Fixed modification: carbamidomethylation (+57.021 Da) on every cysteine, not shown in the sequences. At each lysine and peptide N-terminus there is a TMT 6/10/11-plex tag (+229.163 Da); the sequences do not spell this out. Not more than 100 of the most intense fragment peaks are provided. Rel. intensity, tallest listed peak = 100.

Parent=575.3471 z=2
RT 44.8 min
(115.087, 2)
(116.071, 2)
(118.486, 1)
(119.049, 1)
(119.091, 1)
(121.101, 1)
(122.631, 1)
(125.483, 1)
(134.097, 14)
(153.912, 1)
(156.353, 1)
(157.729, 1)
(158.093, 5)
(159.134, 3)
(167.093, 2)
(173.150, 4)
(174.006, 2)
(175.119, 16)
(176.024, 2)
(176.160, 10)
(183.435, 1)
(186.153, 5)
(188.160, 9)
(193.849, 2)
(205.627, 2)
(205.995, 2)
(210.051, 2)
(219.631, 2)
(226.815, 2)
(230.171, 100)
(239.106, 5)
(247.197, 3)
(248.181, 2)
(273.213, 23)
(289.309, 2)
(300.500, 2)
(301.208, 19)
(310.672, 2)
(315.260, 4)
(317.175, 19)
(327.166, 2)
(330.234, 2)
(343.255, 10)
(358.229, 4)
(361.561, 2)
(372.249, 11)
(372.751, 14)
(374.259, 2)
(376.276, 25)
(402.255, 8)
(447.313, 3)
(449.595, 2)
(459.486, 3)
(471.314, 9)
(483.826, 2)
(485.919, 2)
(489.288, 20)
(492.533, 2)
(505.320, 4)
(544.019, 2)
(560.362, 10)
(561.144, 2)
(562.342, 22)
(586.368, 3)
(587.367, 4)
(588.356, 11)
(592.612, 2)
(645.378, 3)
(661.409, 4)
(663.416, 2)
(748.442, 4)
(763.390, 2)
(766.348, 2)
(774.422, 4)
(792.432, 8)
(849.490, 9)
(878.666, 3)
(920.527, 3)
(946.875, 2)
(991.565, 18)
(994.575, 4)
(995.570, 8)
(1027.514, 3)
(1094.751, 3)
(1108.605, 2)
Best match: ATSVGEK - 99%
PTMs: only the fixed ones; Formula: C44[13C]8H90N10[15N]2O16; Error: -0.9 ppm; Backbone bonds with an ion: 6 of 6; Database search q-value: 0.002; Residues the ladder does not order: none
Peaks accounted for: {"whole tag": 230.171, "a1": 273.213, "b1": 301.208, "a2": 374.259, "y1": 376.276, "b2": 402.255, "b3": 489.288, "y2": 505.320, "a4": 560.362, "y3": 562.342, "b4": 588.356, "b5": 645.378, "y4": 661.409, "y5": 748.442, "b6": 774.422, "y6": 849.490}

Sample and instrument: Proteins were proteolysed with trypsin. Mass spectrometer Q Exactive, fragmentation HCD.